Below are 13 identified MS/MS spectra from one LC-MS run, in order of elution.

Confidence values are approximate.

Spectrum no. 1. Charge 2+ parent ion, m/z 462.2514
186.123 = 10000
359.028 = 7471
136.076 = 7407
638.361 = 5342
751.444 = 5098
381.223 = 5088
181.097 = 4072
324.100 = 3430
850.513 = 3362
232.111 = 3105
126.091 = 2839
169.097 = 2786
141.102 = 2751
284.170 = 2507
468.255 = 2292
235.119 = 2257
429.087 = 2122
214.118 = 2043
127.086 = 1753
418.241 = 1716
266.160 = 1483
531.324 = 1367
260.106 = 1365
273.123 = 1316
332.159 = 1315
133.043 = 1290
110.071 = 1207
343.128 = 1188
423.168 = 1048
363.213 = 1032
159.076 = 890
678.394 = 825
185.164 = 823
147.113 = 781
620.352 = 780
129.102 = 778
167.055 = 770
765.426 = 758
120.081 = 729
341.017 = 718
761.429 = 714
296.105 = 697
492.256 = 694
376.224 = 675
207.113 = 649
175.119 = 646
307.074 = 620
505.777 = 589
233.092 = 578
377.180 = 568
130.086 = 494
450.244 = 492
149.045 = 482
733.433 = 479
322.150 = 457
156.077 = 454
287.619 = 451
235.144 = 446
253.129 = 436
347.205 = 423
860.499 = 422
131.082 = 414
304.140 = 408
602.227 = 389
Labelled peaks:
imm(F) 120.081
a2 131.082
b2 159.076
y1 175.119
y3 347.205
y4 418.241
y5 531.324
y6 678.394
y7 765.426
Candidate peptides: {"TGSFLAATR": 0.90}
Cleavages seen: 6 of 8; Protein: Diaminobutyrate-pyruvate aminotransferase (SCO6279, Q93S10); Residues the ladder does not order: T1-G2, A7-T8

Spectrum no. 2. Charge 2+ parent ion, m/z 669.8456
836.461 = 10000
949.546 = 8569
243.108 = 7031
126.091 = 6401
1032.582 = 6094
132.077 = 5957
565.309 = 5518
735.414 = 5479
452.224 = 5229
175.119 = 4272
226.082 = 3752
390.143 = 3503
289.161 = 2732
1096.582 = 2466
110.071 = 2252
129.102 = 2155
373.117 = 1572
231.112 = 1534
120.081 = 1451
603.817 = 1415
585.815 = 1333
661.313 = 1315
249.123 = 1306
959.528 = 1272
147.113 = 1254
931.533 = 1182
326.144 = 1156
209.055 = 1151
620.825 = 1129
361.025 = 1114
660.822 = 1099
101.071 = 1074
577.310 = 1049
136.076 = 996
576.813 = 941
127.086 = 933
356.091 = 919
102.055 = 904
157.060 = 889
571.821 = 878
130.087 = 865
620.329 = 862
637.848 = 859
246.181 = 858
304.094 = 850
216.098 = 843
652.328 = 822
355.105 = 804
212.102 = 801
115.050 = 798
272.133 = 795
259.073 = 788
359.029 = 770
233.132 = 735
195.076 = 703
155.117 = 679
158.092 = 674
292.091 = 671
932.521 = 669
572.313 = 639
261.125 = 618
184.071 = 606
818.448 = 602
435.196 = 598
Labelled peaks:
imm(Q) 101.071
imm(K(ac)-NH3) 126.091
imm(Y) 136.076
y1-NH3 158.092
y1 175.119
b2-NH3 226.082
internal M(+15.99)L-CO 233.132
b2 243.108
internal M(+15.99)L 261.125
y2-NH3 272.133
y2 289.161
b3-CH4SO 326.144
b3-NH3 373.117
b3 390.143
y3-NH3 435.196
y3 452.224
y4 565.309
y9-H2O^2 603.817
parent-CH4SO^2 637.848
y5 735.414
y6-H2O 818.448
y6 836.461
y7-H2O 931.533
y7-NH3 932.521
y7 949.546
y8-CH4SO 1032.582
y8 1096.582
Candidate peptides: {"NQM(+15.99)LTK(+42.01)LYNR": 0.99}
Cleavages seen: 8 of 9; Protein: Adenylosuccinate synthetase (purA, Q9X8P6); Residues the ladder does not order: N1-Q2

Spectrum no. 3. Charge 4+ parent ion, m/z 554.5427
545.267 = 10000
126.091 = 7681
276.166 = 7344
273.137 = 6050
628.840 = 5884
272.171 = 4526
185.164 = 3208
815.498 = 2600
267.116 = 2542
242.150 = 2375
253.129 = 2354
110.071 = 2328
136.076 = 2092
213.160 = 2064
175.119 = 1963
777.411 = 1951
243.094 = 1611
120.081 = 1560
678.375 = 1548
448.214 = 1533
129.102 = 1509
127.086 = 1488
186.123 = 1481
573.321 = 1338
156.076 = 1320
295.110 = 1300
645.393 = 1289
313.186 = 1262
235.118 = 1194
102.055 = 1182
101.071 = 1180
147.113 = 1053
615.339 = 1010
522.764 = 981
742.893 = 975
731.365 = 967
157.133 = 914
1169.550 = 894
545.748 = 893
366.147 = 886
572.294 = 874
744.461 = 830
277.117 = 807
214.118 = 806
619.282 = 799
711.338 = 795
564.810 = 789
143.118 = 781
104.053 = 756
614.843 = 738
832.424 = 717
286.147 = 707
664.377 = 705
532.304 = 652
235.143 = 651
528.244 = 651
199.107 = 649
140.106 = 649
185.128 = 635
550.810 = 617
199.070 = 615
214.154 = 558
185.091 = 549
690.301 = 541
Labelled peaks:
imm(Q) 101.071
imm(E) 102.055
imm(H) 110.071
imm(K(ac)-NH3) 126.091
imm(K(ac)) 143.118
y1 175.119
a2 185.164
b2 213.160
internal LQ-CO 214.154
internal LQ 242.150
y5^2 273.137
y2 276.166
y4 448.214
y5-NH3 528.244
y5 545.267
b10^2 564.810
b11^2 628.840
b12^2 678.375
y7 731.365
b13^2 742.893
b14-H2O^2 777.411
Candidate peptides: {"IVVDK(+42.01)HHGSLQVESVPGDTR": 0.90}
Cleavages seen: 9 of 19; Protein: histidine kinase (SCO7297, Q9K4L7); Residues the ladder does not order: I1-V2, V3-L10, S14-V15, G17-D18

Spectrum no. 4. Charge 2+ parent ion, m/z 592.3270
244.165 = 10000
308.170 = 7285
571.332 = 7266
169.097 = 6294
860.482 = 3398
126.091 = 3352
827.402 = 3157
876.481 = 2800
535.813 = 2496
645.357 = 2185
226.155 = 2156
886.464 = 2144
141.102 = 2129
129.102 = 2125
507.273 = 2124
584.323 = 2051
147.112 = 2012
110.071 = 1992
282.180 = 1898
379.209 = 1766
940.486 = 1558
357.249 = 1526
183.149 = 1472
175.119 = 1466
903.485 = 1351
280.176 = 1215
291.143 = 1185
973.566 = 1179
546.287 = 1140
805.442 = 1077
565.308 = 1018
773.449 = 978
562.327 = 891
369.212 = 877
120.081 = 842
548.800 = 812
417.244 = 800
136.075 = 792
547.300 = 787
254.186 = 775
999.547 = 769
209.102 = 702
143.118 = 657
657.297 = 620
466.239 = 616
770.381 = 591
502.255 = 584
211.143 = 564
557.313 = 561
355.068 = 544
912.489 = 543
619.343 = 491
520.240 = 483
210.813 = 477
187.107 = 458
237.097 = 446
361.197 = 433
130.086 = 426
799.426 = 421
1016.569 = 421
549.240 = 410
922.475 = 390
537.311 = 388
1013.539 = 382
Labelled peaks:
imm(H) 110.071
imm(F) 120.081
imm(K(ac)-NH3) 126.091
y1-H2O 129.102
y1-NH3 130.086
a1 143.118
y1 147.112
internal SV-H2O 169.097
internal LP-CO 183.149
internal SV 187.107
internal HA 209.102
internal LP 211.143
y2-H2O 226.155
y2 244.165
a2 280.176
b2-NH3 291.143
b2 308.170
y3 357.249
b3-H2O 361.197
b3 379.209
b4 466.239
y9^2 507.273
a5 537.311
b5-H2O 547.300
b5 565.308
y5 619.343
y7 805.442
b7 827.402
y8 876.481
a8 912.489
b8-H2O 922.475
b8 940.486
y9 1013.539
Candidate peptides: {"K(+42.01)HASVFDLPK": 0.99}
Cleavages seen: 8 of 9; Protein: Phosphoglycerate kinase (pgk, Q9Z519); Residues the ladder does not order: F6-D7

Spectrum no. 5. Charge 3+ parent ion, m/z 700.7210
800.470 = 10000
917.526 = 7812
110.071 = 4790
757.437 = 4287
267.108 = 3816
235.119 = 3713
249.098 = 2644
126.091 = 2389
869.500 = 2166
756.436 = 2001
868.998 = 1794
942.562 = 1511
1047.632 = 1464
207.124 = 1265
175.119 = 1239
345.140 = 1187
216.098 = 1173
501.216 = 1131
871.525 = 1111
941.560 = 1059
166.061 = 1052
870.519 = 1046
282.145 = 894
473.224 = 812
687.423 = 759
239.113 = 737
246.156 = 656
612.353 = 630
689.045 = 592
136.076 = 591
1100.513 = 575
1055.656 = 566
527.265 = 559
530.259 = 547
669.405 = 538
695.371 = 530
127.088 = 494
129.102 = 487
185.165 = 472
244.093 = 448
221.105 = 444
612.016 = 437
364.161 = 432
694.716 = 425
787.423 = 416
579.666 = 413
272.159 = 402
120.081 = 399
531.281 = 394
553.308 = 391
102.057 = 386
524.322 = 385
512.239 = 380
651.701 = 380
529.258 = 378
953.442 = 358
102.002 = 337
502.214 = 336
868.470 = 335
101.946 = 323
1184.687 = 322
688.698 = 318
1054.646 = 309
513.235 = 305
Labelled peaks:
a1 102.057
imm(H) 110.071
imm(K(ac)-NH3) 126.091
y1 175.119
internal HP-CO 207.124
internal HP 235.119
a2 239.113
b2-H2O 249.098
b2 267.108
b3 364.161
a4 473.224
b4 501.216
y10^2 524.322
b9^2 527.265
internal PELGR 553.308
y16^3 579.666
y17^3 612.016
y17^3+i 612.353
y6 669.405
y13^2 687.423
parent-H2O^3 694.716
y15^2 800.470
y16^2 868.998
y16^2+i 869.500
y17^2 917.526
y10 1047.632
Candidate peptides: {"(+42.01)-SHPHPELGRPPALPK(+42.01)GGLR": 0.90}
Cleavages seen: 7 of 18; Protein: Ribonuclease J (rnj, O86842); Residues the ladder does not order: S1-H2, P5-E6, L7-R9, P10-L13, P14-L18

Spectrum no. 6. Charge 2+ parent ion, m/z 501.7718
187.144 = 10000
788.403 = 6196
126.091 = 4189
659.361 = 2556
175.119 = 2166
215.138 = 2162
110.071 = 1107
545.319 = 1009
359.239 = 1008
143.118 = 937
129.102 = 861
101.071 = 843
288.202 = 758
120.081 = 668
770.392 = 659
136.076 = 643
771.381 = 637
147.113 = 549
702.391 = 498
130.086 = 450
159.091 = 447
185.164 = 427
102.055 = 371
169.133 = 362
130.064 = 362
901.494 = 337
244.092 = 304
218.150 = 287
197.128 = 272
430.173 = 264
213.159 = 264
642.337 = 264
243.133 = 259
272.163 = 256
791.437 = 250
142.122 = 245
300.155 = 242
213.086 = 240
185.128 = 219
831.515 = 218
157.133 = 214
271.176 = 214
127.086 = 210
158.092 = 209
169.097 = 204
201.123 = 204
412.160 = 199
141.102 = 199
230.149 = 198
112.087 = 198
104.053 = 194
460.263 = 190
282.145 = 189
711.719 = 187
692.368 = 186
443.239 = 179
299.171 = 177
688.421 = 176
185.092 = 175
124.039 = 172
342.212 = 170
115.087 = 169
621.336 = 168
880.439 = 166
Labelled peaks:
imm(E) 102.055
imm(R-NH3) 112.087
internal AI-CO 157.133
y1-NH3 158.092
imm(W) 159.091
y1 175.119
internal AI 185.128
a2 187.144
b2-H2O 197.128
b2 215.138
internal LE 243.133
internal EN 244.092
y2-NH3 271.176
y2 288.202
y3-NH3 342.212
y3 359.239
internal ENW-H2O 412.160
internal ENW 430.173
y4 545.319
y5-NH3 642.337
y5 659.361
y6-H2O 770.392
y6-NH3 771.381
y6 788.403
y7 901.494
Candidate peptides: {"TLENWAIR": 0.99}
Cleavages seen: 7 of 7; Protein: ferredoxin--NADP(+) reductase (SCO0681, Q9RK35); Residues the ladder does not order: none

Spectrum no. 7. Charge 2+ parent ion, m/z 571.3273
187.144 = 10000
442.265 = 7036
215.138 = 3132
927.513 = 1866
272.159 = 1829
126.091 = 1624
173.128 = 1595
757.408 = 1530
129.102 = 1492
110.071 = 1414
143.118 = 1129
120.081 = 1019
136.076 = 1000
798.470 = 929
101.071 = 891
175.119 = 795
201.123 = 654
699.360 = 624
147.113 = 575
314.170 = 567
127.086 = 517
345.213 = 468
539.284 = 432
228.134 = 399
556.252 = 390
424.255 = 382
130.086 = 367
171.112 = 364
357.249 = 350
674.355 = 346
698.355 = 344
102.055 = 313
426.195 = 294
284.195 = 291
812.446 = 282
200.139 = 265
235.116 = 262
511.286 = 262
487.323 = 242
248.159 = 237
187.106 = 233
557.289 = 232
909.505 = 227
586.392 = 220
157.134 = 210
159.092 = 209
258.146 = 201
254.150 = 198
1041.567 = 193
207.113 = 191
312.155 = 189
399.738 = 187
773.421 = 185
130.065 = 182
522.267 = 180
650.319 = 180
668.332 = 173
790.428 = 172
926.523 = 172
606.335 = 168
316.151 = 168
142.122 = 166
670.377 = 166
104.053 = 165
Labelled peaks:
y1-H2O 129.102
y1-NH3 130.086
internal LG-CO 143.118
y1 147.113
internal LG 171.112
internal IS-CO 173.128
a2 187.144
internal IS 201.123
b2 215.138
y2 248.159
b3-H2O 254.150
internal GIS 258.146
b3 272.159
internal LGI 284.195
internal SID 316.151
y3 345.213
y4-H2O 424.255
y4 442.265
y5-H2O 539.284
y5 557.289
y6 670.377
y7 757.408
y9-H2O 909.505
y9 927.513
Candidate peptides: {"TLGISIDPPTK": 0.99}
Cleavages seen: 9 of 10; Protein: Secreted protein (SCO3966, Q93J40); Residues the ladder does not order: T1-L2

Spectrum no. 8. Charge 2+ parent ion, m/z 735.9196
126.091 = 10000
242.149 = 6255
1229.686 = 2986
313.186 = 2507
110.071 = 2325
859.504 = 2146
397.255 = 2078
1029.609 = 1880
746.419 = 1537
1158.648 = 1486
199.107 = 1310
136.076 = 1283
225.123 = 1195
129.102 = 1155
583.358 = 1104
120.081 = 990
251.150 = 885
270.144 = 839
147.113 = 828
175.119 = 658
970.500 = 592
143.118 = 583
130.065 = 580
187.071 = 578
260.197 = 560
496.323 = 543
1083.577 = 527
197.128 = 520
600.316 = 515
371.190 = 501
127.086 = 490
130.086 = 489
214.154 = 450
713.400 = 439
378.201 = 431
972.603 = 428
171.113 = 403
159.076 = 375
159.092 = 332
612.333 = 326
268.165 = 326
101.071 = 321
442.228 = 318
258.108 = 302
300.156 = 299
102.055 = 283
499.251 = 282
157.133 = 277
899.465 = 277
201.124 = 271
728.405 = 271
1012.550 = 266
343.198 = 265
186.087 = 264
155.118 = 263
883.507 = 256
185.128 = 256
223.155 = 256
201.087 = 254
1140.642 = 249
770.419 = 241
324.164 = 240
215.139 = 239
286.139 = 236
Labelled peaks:
imm(E) 102.055
imm(H) 110.071
imm(K(ac)-NH3) 126.091
y1-H2O 129.102
y1-NH3 130.086
imm(Y) 136.076
imm(K(ac)) 143.118
y1 147.113
internal EG-CO 159.076
internal GI 171.113
internal EG 187.071
internal AE 201.087
a2 214.154
internal HL-CO 223.155
b2-NH3 225.123
b2 242.149
internal HL 251.150
internal AEG 258.108
y2 260.197
internal EGI 300.156
b3 313.186
internal SVH 324.164
internal K(+42.01)AE 371.190
y3 397.255
b4 442.228
y4 496.323
b5 499.251
y5 583.358
b6 612.333
y6-H2O 728.405
y6 746.419
y7 859.504
y9 1029.609
y10-H2O 1140.642
y10 1158.648
y11 1229.686
Candidate peptides: {"AK(+42.01)AEGILYSVHLK": 0.99}
Cleavages seen: 11 of 12; Protein: Isocitrate dehydrogenase [NADP] (idh, Q9KZF3); Residues the ladder does not order: A1-K2

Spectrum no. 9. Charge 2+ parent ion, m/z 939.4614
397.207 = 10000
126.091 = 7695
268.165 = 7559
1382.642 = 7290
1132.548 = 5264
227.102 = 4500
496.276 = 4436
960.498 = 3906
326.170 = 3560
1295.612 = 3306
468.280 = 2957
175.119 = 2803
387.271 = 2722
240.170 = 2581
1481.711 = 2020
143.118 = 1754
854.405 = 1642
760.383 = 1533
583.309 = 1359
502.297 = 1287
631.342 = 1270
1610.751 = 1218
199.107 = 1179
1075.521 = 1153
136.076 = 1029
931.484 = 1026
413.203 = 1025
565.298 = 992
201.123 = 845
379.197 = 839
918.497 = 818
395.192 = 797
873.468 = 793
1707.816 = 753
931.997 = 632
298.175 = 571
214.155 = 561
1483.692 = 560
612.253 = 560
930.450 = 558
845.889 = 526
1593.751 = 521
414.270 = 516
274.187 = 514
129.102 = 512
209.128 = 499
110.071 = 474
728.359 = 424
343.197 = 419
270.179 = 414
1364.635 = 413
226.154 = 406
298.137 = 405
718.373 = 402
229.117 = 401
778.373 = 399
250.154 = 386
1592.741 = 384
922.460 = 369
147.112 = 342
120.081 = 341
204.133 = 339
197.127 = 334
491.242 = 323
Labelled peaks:
imm(K(ac)-NH3) 126.091
imm(Y) 136.076
a1 143.118
y1 175.119
internal PE-CO 199.107
internal SI 201.123
internal PE 227.102
internal EV 229.117
a2 240.170
b2-H2O 250.154
b2 268.165
y2 274.187
internal PEV 326.170
b3-H2O 379.197
y3 387.271
b3 397.207
internal PEVS 413.203
a4 468.280
b4 496.276
y4 502.297
b5-H2O 565.298
b5 583.309
y5 631.342
b6-H2O 728.359
y6 760.383
y15-NH3^2 845.889
y15^2 854.405
y7 873.468
parent-H2O^2 930.450
y8 960.498
y9 1075.521
y10 1132.548
y11 1295.612
y12-H2O 1364.635
y12 1382.642
y13 1481.711
y14-H2O 1592.741
y14-H2O+i 1593.751
y14 1610.751
y15 1707.816
Candidate peptides: {"K(+42.01)PEVSYGDSIEEDLVR": 0.99}
Cleavages seen: 15 of 15; Protein: RNA nucleotidyltransferase (SCO3896, Q9X8T2); Residues the ladder does not order: none

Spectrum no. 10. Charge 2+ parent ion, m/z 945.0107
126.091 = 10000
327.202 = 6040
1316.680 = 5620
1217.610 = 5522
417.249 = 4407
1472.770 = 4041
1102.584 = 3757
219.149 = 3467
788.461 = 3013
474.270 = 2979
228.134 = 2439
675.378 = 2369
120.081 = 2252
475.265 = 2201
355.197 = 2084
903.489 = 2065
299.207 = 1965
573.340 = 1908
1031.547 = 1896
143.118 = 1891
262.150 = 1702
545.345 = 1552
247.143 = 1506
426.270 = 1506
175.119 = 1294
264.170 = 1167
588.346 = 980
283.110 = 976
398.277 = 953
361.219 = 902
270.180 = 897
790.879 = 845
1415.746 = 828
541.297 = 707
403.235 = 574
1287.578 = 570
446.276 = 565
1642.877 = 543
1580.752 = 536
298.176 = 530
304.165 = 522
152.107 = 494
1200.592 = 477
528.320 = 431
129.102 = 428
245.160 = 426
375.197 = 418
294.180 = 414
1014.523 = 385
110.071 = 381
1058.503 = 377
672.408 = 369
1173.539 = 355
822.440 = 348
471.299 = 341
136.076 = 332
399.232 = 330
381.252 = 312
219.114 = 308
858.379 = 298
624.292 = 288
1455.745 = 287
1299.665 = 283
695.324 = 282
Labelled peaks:
imm(F) 120.081
imm(K(ac)-NH3) 126.091
imm(K(ac)) 143.118
y1 175.119
a2 219.149
internal K(+42.01)G 228.134
b2 247.143
y2 262.150
internal VK(+42.01) 270.180
internal VK(+42.01)G 327.202
y3 361.219
b3 417.249
internal VK(+42.01)GV 426.270
a4 446.276
b4 474.270
y4 475.265
a5 545.345
b5 573.340
y5 588.346
b6 672.408
y6 675.378
y7 788.461
y8 903.489
y9-NH3 1014.523
y9 1031.547
y10 1102.584
y11-NH3 1200.592
y11 1217.610
y12 1316.680
y13 1415.746
y14-NH3 1455.745
y14 1472.770
y15 1642.877
Candidate peptides: {"FVK(+42.01)GVVDAQDLSLNVSR": 0.99}
Cleavages seen: 15 of 16; Protein: Chaperone protein HtpG (htpG, P58481); Residues the ladder does not order: F1-V2

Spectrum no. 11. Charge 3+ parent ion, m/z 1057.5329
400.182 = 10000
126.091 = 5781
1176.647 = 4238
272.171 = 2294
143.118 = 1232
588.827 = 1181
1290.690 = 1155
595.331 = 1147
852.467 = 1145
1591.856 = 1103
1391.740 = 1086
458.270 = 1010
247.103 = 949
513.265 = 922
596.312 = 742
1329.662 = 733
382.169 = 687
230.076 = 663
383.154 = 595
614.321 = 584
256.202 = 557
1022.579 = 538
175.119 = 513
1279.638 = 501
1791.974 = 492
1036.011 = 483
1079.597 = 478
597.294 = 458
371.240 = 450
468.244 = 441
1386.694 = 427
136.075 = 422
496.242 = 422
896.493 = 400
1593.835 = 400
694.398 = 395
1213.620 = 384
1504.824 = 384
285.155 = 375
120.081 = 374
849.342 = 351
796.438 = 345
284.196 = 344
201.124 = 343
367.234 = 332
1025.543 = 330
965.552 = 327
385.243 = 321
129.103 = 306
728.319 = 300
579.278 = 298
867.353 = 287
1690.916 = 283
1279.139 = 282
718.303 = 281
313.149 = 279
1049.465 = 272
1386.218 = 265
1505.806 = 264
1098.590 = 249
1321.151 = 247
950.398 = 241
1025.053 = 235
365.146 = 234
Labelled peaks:
imm(F) 120.081
imm(K(ac)-NH3) 126.091
imm(K(ac)) 143.118
y1 175.119
internal VT 201.124
b2 230.076
internal K(+42.01)L-CO 256.202
y2 272.171
internal K(+42.01)L 284.196
internal NK(+42.01) 285.155
internal TNP 313.149
internal K(+42.01)LT-H2O 367.234
y3 371.240
b3-H2O 382.169
b3-NH3 383.154
internal K(+42.01)LT 385.243
b3 400.182
y4 458.270
b4-NH3 496.242
b4 513.265
y12^2 588.827
y5 595.331
b5-NH3 597.294
y6 694.398
y16^2 796.438
y8 852.467
y18^2 896.493
y9 965.552
y10 1022.579
y21^2 1025.053
y11 1079.597
y22^2 1098.590
y12 1176.647
y24^2 1213.620
y25^2 1279.139
y25^2+i 1279.638
y13 1290.690
y26-NH3^2 1321.151
y26^2 1329.662
y14 1391.740
y15 1504.824
y16 1591.856
y17 1690.916
y18 1791.974
Candidate peptides: {"DNK(+42.01)LTMDDFTGVTVSLTNPGGLGTVHSVPR": 0.99}
Cleavages seen: 24 of 29; Protein: Multifunctional 2-oxoglutarate metabolism enzyme (SCO5281, Q9FBR4); Residues the ladder does not order: D1-N2, T10-V12, G23-T24

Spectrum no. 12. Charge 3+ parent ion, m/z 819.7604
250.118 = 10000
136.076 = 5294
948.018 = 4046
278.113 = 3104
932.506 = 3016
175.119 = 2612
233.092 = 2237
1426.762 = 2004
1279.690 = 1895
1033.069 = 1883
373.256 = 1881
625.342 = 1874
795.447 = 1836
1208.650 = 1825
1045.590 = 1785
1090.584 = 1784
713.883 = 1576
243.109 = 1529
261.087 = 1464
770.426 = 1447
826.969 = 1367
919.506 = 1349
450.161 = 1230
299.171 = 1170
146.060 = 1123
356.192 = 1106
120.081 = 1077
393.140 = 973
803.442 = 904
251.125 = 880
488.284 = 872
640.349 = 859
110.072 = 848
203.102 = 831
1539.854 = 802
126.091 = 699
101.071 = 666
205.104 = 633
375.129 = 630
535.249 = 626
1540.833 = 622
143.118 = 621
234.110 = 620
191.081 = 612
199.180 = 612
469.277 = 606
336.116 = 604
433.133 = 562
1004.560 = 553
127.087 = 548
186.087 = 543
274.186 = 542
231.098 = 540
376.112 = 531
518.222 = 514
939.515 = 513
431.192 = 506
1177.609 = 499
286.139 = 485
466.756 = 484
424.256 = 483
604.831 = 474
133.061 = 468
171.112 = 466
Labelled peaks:
imm(Q) 101.071
imm(H) 110.072
imm(F) 120.081
imm(K(ac)-NH3) 126.091
imm(Y) 136.076
imm(K(ac)) 143.118
internal GL 171.112
y1 175.119
internal GQ 186.087
internal GGQ 243.109
a2 250.118
b2-NH3 261.087
y2 274.186
b2 278.113
internal DGL 286.139
internal GQL 299.171
internal YDG 336.116
internal LGGQ 356.192
y3 373.256
b3-H2O 375.129
b3-NH3 376.112
b3 393.140
b4-NH3 433.133
b4 450.161
y7^2 466.756
y4 488.284
y9^2 604.831
y5 625.342
y10^2 640.349
y11^2 713.883
y12^2 770.426
y6 795.447
y13^2 826.969
y15^2 919.506
y7 932.506
y16^2 948.018
y17^2 1004.560
y18^2 1033.069
y8 1045.590
y19^2 1090.584
y9 1208.650
y10 1279.690
y11 1426.762
y12 1539.854
Candidate peptides: {"NYDGLGGQLLFAYLHK(+42.01)HDVVR": 0.99}
Cleavages seen: 18 of 20; Protein: Uncharacterized protein (SCO1089, Q9K3Q9); Residues the ladder does not order: N1-Y2, G7-Q8

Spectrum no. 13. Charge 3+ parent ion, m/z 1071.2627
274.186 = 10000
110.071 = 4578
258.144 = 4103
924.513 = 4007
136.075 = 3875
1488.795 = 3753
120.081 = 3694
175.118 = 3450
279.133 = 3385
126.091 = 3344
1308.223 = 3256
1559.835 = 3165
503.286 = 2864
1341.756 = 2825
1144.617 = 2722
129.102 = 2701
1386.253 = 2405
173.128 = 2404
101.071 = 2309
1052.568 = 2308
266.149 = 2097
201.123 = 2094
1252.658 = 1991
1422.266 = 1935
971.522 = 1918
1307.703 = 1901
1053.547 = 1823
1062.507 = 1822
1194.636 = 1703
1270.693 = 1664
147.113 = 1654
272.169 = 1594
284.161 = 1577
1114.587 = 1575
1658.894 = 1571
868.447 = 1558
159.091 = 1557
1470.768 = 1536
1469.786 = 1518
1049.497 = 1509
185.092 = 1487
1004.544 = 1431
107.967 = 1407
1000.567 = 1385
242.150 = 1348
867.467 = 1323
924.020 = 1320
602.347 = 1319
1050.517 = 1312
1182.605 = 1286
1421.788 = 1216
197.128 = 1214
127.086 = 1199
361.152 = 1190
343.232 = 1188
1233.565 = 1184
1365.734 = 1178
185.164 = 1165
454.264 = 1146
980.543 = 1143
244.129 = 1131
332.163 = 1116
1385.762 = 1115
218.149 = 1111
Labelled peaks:
imm(H) 110.071
imm(K(ac)-NH3) 126.091
a2 173.128
y1 175.118
b2 201.123
internal GIA 242.150
b3 258.144
y2 274.186
b10-NH3^2 454.264
b17^2 867.467
b18^2 924.020
y8 924.513
b19^2 980.543
y29^3 1004.544
y10 1052.568
b23^2 1144.617
y12 1252.658
y23-NH3^2 1270.693
y24^2 1307.703
y13 1365.734
y26^2 1385.762
y26^2+i 1386.253
b29^2 1469.786
Candidate peptides: {"TVGIAGVGK(+42.01)VGHHLVEHLLAEGAHVVVTDVR": 0.90}
Cleavages seen: 11 of 30; Protein: Valine dehydrogenase (vdh, Q06539); Residues the ladder does not order: T1-V2, I4-A5, G6-V7, G8-H17, A20-E21, G22-A23, H24-D29

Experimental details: Sample: Streptomyces coelicolor. The study maps lysine acetylation and succinylation in Streptomyces coelicolor and tests how deleting the sirtuin-type deacylases CobB1 and CobB2 changes them. Wild type was profiled for the acetylome, and wild type, ∆SccobB1 and ∆SccobB2 were quantified in three biological replicates after antibody enrichment of acetylated or succinylated peptides. Mycelium from TSB with 50 mM glucose was lysed in urea buffer with deacetylase inhibitors, TCA-precipitated and trypsin-digested. Acetyl- or succinyl-lysine peptides were enriched with antibody beads and run by nanoLC-MS/MS, data-dependent top 20, on a Q Exactive Orbitrap. The sample: strain: M145; material: mycelium cells; medium: TSB with 50 mM glucose; time: log phase, 2 days. Digestion enzyme: trypsin. Acquisition: HCD on Q Exactive HF-X.